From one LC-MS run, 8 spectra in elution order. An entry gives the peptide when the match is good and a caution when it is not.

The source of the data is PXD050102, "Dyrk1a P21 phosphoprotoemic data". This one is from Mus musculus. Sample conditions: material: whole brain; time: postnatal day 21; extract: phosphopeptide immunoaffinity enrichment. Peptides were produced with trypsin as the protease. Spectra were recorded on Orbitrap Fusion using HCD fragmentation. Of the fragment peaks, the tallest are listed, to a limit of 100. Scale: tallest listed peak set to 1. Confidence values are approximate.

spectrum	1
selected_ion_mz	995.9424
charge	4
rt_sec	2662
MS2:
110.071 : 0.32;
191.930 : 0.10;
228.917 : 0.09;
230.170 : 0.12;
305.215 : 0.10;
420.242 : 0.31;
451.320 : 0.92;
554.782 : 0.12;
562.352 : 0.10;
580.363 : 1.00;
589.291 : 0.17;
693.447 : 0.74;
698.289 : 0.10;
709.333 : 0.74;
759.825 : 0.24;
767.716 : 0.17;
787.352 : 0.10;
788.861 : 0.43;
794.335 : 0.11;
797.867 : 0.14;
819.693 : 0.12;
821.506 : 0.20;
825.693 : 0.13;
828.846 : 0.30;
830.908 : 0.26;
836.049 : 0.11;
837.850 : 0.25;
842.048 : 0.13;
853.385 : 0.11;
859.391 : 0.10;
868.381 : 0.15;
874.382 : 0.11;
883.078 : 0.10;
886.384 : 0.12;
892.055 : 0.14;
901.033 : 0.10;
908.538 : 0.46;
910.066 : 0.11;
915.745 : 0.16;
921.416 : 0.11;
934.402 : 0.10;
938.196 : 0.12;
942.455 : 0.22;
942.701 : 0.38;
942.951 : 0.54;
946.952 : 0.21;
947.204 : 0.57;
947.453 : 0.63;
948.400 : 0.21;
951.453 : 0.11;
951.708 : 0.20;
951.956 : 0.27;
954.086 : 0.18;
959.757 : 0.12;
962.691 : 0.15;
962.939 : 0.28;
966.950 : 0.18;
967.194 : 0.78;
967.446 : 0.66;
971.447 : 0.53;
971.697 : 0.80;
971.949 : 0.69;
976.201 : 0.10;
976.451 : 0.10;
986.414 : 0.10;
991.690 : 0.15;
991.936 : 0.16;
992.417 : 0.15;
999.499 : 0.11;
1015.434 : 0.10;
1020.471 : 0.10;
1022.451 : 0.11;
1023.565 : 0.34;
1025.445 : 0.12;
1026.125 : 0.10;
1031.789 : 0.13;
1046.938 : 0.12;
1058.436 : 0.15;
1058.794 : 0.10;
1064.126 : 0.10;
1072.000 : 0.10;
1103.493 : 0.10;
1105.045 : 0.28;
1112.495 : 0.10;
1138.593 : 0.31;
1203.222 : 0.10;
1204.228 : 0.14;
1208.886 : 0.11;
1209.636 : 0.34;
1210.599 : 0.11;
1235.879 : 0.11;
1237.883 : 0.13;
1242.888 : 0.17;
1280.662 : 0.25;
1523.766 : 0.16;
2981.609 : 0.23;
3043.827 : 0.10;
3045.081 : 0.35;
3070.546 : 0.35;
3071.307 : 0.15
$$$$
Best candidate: [+304.2071]-DSSDSGVRS[+79.9663]NES[+79.9663]SPNHSLHNEAADDSQLEK[+304.2071]
Match confidence: tentative
Not ruled out: [+304.2071]-DSSDSGVRS[+79.9663]NESS[+79.9663]PNHSLHNEAADDSQLEK[+304.2071] [tentative]
These differ only in where the modification sits.
Observed mass: 3979.740 Da
Interpreted peaks, taking the likeliest candidate: 110.071 immonium H | 305.215 cleaved tag | 420.242 b1 | 451.320 y1 | 554.782 b8++ | 562.352 y2-H2O | 580.363 y2 | 589.291 b9-H3PO4++ | 693.447 y3 | 709.333 b4 | 759.825 b11++ | 794.335 b12-H3PO4++ | 821.506 y4 | 830.908 y12++ | 837.850 b13-H3PO4++ | 853.385 b6 | 886.384 b14-H3PO4++ | 901.033 b21+++ | 908.538 y5 | 948.400 b23+++ | 971.447 parent-H3PO4++++ | 971.697 parent-H3PO4++++ isotope | 971.949 parent-H3PO4++++ 2nd isotope | 991.690 parent-NH3++++ | 991.936 parent-NH3++++ isotope | 999.499 y15++ | 1023.565 y6 | 1105.045 y17++ | 1138.593 y7 | 1209.636 y8 | 1280.662 y9

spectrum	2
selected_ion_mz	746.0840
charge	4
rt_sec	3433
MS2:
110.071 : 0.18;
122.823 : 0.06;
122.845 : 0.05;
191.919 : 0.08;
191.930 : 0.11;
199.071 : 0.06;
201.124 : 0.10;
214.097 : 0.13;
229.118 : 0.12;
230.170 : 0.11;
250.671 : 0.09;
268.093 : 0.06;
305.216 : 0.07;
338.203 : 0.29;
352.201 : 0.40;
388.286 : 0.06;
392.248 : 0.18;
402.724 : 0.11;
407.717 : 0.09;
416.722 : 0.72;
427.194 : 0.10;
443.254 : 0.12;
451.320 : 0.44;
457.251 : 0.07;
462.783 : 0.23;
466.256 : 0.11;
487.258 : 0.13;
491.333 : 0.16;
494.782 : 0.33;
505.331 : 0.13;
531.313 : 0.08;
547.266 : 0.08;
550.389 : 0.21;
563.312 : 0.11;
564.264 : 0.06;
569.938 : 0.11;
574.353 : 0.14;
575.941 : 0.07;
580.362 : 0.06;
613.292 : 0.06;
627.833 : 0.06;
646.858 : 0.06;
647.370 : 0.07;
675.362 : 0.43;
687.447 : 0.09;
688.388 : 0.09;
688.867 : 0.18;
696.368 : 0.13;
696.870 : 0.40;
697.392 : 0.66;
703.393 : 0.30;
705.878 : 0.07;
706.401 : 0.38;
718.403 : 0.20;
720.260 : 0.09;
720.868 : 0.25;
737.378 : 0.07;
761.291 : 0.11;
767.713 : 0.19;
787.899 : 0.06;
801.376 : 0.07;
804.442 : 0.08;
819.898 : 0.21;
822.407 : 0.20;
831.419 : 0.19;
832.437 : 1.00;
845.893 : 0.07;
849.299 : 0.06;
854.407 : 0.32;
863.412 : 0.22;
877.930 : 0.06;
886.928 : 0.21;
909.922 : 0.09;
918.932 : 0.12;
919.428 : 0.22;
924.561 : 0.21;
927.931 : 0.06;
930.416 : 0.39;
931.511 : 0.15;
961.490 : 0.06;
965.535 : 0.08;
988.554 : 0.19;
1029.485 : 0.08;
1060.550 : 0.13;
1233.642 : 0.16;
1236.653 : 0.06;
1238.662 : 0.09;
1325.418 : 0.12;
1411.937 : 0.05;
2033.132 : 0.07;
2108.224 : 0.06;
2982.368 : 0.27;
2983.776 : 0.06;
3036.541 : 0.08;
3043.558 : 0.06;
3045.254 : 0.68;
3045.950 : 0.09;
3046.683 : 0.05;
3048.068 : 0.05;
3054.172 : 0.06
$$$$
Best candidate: [+304.2071]-SLS[+79.9663]EEVESS[+79.9663]EGEEHPGM[+15.9949]HVK[+304.2071]
Match confidence: fairly confident
Not ruled out: [+304.2071]-SLS[+79.9663]EEVES[+79.9663]SEGEEHPGM[+15.9949]HVK[+304.2071] [doubtful]
These differ only in where the modification sits.
Modified residues: a TMTpro tag on the N-terminus, phosphorylation on S3, phosphorylation on S9, oxidation on M17 and a TMTpro tag on K20
Chemical formula: C106[13C]14H193N27[15N]4O50P2S
Error: +0.3 ppm
Matched intensity: 35%
Observed mass: 2980.307 Da
Interpreted peaks, taking the likeliest candidate: 110.071 immonium H | 305.216 cleaved tag | 392.248 b1 | 451.320 y1 | 462.783 y6-CH4SO++ | 494.782 y6++ | 505.331 b2 | 531.313 y7-CH4SO++ | 550.389 y2 | 563.312 y7++ | 574.353 b3-H3PO4 | 627.833 y8++ | 687.447 y3 | 688.867 y10-CH4SO++ | 703.393 b4-H3PO4 | 720.868 y10++ | 801.376 b4 | 819.898 y12-H3PO4++ | 832.437 b5-H3PO4 | 863.412 y13-H3PO4++ | 924.561 y6-CH4SO | 927.931 y14-H3PO4++ | 930.416 b5 | 931.511 b6-H3PO4 | 988.554 y6 | 1029.485 b6 | 1060.550 b7-H3PO4 | 1236.653 y8-H2O

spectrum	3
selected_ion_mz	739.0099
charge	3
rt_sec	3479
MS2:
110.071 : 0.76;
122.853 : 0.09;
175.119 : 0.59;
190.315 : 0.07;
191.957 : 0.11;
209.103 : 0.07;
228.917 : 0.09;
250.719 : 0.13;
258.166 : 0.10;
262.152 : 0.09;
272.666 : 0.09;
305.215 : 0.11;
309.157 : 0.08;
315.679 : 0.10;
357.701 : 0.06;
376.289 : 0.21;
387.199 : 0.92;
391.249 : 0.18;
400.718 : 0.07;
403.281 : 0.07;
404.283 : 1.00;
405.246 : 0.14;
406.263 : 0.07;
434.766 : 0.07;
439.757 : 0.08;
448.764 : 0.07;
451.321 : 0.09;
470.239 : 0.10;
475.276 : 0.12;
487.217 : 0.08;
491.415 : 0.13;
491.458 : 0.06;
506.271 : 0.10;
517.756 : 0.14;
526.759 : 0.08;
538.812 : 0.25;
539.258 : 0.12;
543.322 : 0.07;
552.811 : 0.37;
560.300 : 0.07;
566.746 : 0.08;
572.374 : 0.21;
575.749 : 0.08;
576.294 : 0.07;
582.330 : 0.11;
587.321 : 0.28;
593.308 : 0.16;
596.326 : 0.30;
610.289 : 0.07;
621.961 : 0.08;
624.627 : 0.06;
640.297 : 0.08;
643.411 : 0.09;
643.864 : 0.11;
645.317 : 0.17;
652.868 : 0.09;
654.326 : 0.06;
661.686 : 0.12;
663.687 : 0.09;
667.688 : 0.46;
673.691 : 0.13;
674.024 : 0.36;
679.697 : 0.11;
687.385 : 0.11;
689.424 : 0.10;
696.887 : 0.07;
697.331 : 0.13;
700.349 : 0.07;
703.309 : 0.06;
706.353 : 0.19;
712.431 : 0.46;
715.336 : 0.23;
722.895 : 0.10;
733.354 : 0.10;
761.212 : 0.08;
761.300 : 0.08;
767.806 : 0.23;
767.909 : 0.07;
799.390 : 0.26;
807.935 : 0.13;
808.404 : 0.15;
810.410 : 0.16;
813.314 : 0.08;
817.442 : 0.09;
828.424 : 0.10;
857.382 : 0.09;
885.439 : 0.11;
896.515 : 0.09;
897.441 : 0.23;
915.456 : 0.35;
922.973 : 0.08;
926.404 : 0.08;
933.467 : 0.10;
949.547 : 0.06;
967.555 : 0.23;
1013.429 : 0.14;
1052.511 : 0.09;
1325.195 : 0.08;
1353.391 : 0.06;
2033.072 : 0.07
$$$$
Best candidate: [+304.2071]-VPAAS[+79.9663]PSAHSISAST[+79.9663]PDR
Match confidence: fairly confident
Not ruled out: [+304.2071]-VPAAS[+79.9663]PSAHSISAS[+79.9663]TPDR [doubtful]
These differ only in where the modification sits.
Modified residues: a TMTpro tag on the N-terminus, phosphorylation on S5 and phosphorylation on T15
Chemical formula: C81[13C]7H146N24[15N]2O36P2
Error: +1.6 ppm
Matched intensity: 50%
Observed mass: 2214.008 Da
Interpreted peaks, taking the likeliest candidate: 110.071 immonium H | 175.119 y1 | 209.103 internal AH | 305.215 cleaved tag | 376.289 a1 | 387.199 y3 | 404.283 b1 | 470.239 y4-H3PO4 | 526.759 y10-H3PO4++ | 552.811 b9-H3PO4++ | 566.746 y10-H2O++ | 572.374 b3 | 575.749 y10++ | 593.308 internal PSAHSI | 596.326 b10-H3PO4++ | 643.411 b4 | 645.317 b10++ | 652.868 b11-H3PO4++ | 654.326 y13-H3PO4++ | 703.309 y13++ | 706.353 parent-H3PO4+++ | 712.431 b5-H3PO4 | 715.336 y7-H3PO4 | 810.410 b5 | 813.314 y7 | 828.424 y8-H3PO4 | 857.382 y17-H3PO4++ | 896.515 b7-H3PO4 | 915.456 y9-H3PO4 | 926.404 y8 | 967.555 b8-H3PO4 | 1013.429 y9 | 1052.511 y10-H3PO4

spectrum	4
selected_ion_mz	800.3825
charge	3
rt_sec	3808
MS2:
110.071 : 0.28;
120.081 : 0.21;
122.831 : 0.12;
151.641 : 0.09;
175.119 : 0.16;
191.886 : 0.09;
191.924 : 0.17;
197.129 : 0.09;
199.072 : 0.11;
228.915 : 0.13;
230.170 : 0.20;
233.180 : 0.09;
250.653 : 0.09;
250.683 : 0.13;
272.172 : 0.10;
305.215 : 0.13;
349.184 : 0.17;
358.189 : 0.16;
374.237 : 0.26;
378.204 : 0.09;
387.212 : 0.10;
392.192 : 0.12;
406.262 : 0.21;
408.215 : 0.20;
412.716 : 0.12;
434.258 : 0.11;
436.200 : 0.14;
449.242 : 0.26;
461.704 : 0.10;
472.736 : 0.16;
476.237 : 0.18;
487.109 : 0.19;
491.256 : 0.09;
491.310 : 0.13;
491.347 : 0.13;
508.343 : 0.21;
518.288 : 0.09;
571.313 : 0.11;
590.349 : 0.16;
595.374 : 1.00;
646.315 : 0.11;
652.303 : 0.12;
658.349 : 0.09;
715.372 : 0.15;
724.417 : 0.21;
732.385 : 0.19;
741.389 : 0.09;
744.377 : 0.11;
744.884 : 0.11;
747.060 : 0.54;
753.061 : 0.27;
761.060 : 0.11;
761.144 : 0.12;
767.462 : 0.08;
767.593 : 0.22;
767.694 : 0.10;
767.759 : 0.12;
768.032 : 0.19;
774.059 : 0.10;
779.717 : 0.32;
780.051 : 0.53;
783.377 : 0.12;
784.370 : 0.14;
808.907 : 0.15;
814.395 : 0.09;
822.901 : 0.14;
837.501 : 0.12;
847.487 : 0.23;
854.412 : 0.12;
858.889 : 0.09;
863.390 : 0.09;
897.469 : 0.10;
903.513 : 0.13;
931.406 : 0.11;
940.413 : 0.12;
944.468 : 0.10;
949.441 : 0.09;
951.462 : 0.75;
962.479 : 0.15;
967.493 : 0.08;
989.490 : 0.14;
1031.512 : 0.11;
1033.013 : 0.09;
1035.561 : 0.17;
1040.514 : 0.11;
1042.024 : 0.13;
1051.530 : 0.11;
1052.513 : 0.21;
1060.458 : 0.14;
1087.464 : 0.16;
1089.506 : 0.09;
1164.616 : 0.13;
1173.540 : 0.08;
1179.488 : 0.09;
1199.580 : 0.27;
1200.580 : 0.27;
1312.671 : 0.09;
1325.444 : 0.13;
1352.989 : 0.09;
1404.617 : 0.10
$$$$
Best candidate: [+304.2071]-S[+79.9663]PTNSSEIFTPAHEENVR
Match confidence: fairly confident
Modified residues: a TMTpro tag on the N-terminus and phosphorylation on S1
Chemical formula: C93[13C]7H157N26[15N]2O38P
Error: +5.4 ppm
Matched intensity: 22%
Observed mass: 2398.126 Da
Interpreted peaks: 110.071 immonium H | 120.081 immonium F | 175.119 y1 | 305.215 cleaved tag | 392.192 y6++ | 476.237 y8++ | 646.315 y5 | 652.303 b3-H2O | 783.377 y6 | 854.412 y7 | 940.413 b6-H2O | 951.462 y8 | 989.490 b7-H3PO4 | 1052.513 y9 | 1087.464 b7 | 1199.580 y10 | 1200.580 y10 isotope | 1312.671 y11

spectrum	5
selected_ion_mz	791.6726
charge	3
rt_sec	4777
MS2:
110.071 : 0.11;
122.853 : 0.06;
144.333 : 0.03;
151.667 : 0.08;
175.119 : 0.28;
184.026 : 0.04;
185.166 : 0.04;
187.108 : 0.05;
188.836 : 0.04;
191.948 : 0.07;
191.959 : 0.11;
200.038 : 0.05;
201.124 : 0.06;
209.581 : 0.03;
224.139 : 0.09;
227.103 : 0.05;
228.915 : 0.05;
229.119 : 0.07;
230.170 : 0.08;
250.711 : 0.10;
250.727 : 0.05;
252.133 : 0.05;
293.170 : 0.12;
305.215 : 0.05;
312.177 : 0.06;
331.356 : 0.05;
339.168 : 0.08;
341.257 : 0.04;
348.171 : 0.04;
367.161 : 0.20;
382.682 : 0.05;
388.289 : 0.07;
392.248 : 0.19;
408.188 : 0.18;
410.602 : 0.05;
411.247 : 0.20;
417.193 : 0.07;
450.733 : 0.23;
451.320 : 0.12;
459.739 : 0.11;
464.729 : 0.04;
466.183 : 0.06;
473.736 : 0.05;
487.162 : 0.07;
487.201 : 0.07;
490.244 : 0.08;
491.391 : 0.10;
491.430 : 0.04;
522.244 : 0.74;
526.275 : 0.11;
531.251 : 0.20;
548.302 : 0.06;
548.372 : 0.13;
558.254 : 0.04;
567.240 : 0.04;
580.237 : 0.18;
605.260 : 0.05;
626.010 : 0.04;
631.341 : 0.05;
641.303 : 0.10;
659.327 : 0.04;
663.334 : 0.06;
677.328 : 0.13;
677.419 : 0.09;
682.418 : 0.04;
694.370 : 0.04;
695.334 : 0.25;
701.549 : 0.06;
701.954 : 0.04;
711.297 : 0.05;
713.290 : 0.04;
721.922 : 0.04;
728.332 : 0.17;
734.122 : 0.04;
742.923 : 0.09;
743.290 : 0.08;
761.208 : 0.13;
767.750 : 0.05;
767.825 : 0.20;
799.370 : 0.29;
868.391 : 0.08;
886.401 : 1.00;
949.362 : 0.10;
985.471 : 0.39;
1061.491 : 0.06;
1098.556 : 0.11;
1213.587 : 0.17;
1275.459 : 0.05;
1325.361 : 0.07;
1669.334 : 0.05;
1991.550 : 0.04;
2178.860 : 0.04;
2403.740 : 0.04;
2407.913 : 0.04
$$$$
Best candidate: [+304.2071]-SSS[+79.9663]M[+15.9949]SS[+79.9663]IDLVSASDDVHR
Match confidence: doubtful
Not ruled out: [+304.2071]-SSS[+79.9663]M[+15.9949]S[+79.9663]SIDLVSASDDVHR [doubtful]; [+304.2071]-SS[+79.9663]SM[+15.9949]SS[+79.9663]IDLVSASDDVHR [doubtful]; [+304.2071]-SS[+79.9663]SM[+15.9949]S[+79.9663]SIDLVSASDDVHR [doubtful]
These differ only in where the modification sits.
Observed mass: 2371.996 Da
Interpreted peaks, taking the likeliest candidate: 110.071 immonium H | 175.119 y1 | 305.215 cleaved tag | 312.177 y2 | 392.248 b1 | 411.247 y3 | 526.275 y4 | 548.302 b3-H3PO4 | 641.303 y5 | 695.334 b4-H3PO4 | 728.332 y6 | 799.370 y7 | 868.391 y8-H2O | 886.401 y8 | 949.362 b6-H3PO4 | 985.471 y9 | 1098.556 y10 | 1213.587 y11 | 1275.459 b8

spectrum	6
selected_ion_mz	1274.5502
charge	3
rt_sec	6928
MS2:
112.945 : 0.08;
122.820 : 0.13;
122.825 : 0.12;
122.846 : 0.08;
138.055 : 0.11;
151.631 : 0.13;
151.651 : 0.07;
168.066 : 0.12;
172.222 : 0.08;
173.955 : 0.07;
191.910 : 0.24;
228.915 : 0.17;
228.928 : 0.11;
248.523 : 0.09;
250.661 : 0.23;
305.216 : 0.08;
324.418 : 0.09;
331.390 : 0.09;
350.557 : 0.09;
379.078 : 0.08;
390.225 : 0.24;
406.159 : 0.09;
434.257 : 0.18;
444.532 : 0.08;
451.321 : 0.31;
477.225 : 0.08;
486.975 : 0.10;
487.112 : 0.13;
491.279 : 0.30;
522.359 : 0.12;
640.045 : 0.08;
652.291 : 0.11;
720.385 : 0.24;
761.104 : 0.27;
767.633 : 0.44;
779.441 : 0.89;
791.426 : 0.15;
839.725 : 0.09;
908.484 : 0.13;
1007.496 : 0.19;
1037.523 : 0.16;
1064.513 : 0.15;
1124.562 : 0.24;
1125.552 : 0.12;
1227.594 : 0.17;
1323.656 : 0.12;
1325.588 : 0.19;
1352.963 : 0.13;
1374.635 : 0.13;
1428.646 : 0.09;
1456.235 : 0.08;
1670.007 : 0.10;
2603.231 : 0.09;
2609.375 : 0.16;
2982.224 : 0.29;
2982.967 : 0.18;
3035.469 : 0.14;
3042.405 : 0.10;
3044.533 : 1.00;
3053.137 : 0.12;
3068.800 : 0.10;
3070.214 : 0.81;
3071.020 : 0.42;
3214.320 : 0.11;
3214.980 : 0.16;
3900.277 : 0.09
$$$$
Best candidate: [+304.2071]-EGTQASEGYFS[+79.9663]QS[+79.9663]QEEEFAQSEEPC[+57.0215]AK[+304.2071]
Match confidence: fairly confident
Modified residues: a TMTpro tag on the N-terminus, phosphorylation on S11, phosphorylation on S13, carbamidomethylation on C25 and a TMTpro tag on K27
Chemical formula: C143[13C]14H237N35[15N]4O65P2S
Error: +7.9 ppm
Matched intensity: 32%
Observed mass: 3820.629 Da
Interpreted peaks: 305.216 cleaved tag | 390.225 y4++ | 406.159 internal EEF | 434.257 b1 | 451.321 y1 | 491.279 b2 | 522.359 y2 | 720.385 b4 | 779.441 y4 | 791.426 b5 | 908.484 y5 | 1007.496 b7 | 1037.523 y6 | 1064.513 b8 | 1124.562 y7 | 1227.594 b9 | 1323.656 y9

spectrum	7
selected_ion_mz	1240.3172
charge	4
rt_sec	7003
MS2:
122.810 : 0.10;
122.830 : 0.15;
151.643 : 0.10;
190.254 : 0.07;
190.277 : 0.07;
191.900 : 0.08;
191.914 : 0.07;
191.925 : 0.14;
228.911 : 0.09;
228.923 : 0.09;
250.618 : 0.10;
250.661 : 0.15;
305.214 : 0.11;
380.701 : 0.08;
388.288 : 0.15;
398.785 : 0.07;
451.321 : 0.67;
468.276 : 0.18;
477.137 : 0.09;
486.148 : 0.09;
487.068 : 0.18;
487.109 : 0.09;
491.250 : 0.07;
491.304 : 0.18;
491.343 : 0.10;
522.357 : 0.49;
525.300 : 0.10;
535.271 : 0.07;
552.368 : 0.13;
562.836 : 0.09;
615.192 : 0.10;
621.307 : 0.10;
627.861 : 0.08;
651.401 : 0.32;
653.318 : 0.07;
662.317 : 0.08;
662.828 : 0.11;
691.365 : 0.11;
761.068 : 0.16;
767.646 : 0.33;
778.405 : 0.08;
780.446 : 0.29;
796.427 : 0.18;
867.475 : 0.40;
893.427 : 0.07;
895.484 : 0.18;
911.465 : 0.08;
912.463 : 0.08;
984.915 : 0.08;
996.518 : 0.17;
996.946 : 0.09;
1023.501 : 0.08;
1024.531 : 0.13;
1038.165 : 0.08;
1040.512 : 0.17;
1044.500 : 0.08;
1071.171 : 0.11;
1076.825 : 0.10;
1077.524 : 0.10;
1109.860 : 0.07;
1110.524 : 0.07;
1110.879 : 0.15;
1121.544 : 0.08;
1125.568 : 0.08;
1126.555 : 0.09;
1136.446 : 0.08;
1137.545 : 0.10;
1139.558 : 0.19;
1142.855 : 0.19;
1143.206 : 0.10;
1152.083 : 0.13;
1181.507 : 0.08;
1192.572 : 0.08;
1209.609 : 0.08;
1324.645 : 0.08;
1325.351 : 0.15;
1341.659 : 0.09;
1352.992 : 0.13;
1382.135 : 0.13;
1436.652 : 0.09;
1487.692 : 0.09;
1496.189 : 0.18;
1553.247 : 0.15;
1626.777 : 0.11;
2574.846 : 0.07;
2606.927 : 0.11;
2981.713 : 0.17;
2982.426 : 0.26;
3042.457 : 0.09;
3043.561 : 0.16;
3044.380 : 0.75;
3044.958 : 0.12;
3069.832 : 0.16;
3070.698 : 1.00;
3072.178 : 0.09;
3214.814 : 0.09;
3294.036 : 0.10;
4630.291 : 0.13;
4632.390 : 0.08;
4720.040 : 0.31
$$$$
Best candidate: [+304.2071]-SVANIIEEM[+15.9949]ES[+79.9663]LT[+79.9663]ANIDYINDSIADC[+57.0215]QANIMQMEEAK[+304.2071]
Match confidence: doubtful
Not ruled out: [+304.2071]-SVANIIEEM[+15.9949]ES[+79.9663]LTANIDYINDS[+79.9663]IADC[+57.0215]QANIMQMEEAK[+304.2071] [doubtful]; [+304.2071]-SVANIIEEM[+15.9949]ESLT[+79.9663]ANIDYINDS[+79.9663]IADC[+57.0215]QANIMQMEEAK[+304.2071] [doubtful]; [+304.2071]-SVANIIEEM[+15.9949]ES[+79.9663]LTANIDY[+79.9663]INDSIADC[+57.0215]QANIMQMEEAK[+304.2071] [doubtful]
These differ only in where the modification sits.
Observed mass: 4957.240 Da
Interpreted peaks, taking the likeliest candidate: 305.214 cleaved tag | 451.321 y1 | 522.357 y2 | 651.401 y3 | 780.446 y4 | 1382.135 y21++ | 3044.380 y24-NH3

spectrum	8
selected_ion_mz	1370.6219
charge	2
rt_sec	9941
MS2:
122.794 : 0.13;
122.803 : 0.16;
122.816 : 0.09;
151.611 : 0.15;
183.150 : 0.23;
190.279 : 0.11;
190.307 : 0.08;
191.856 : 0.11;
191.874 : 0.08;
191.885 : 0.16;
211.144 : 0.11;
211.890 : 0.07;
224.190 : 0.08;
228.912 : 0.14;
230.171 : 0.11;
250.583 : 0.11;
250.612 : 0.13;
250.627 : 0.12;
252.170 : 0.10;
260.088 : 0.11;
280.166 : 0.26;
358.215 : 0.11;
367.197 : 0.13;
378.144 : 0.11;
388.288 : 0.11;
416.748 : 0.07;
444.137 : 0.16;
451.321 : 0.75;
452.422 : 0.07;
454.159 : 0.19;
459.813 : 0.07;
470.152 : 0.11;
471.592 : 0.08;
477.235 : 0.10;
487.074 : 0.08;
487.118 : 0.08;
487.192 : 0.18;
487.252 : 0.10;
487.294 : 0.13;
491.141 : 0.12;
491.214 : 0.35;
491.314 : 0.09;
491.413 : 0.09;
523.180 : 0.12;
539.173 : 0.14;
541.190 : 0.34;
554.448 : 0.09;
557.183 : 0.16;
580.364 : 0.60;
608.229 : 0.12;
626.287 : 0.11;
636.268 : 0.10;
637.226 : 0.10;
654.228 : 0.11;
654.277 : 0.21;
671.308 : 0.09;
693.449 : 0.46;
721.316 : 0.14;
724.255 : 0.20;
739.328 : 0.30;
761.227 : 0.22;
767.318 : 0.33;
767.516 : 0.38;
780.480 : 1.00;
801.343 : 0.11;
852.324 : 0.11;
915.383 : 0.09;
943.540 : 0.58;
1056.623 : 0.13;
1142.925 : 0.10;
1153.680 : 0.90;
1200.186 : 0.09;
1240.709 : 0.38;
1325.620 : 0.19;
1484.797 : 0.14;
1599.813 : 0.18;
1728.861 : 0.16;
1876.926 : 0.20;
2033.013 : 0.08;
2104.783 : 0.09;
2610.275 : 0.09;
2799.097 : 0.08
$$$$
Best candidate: [+42.0106]-ASGDDS[+79.9663]PIFEDDESPLYSLEK[+304.2071]
Match confidence: leaning
Not ruled out: [+42.0106]-AS[+79.9663]GDDSPIFEDDESPLYSLEK[+304.2071] [doubtful]
These differ only in where the modification sits.
Observed mass: 2739.229 Da
Interpreted peaks, taking the likeliest candidate: 183.150 internal PI-CO | 211.144 internal PI | 260.088 internal SGD | 358.215 internal PIF | 378.144 internal S[+79.9663]PI | 451.321 y1 | 470.152 b5-H2O | 487.252 internal PIFE | 557.183 b6-H3PO4 | 580.364 y2 | 693.449 y3 | 767.318 b8-H3PO4 | 780.480 y4 | 943.540 y5 | 1056.623 y6 | 1153.680 y7 | 1240.709 y8 | 1484.797 y10 | 1599.813 y11 | 1728.861 y12